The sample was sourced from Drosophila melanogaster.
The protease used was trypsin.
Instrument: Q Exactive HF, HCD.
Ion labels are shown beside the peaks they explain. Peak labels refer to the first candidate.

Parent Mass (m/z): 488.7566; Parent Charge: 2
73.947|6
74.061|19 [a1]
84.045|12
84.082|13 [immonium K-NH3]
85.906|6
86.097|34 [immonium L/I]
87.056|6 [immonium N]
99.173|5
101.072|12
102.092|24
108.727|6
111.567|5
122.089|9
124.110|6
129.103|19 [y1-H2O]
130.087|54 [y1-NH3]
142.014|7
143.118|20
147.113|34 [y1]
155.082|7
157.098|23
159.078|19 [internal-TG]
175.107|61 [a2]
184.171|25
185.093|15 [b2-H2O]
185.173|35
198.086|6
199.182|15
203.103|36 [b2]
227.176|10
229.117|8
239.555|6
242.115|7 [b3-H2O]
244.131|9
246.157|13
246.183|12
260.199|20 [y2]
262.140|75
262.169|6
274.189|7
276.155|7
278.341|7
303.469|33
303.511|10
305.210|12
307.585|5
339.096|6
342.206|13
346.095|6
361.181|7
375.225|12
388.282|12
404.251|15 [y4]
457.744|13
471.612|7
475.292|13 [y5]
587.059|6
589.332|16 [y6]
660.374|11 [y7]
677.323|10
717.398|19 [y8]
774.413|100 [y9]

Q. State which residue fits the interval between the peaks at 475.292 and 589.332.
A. Between the peaks lies a gap of 114.040, matching asparagine (N), for which the residue mass is 114.043.

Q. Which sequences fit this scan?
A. TTGGANAGSIK
Reliability: 99%

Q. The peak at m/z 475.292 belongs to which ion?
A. At m/z 475.292 the ion is y5, which denotes the last 5 residues (AGSIK), charge 1+.

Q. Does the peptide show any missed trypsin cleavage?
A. Zero missed sites.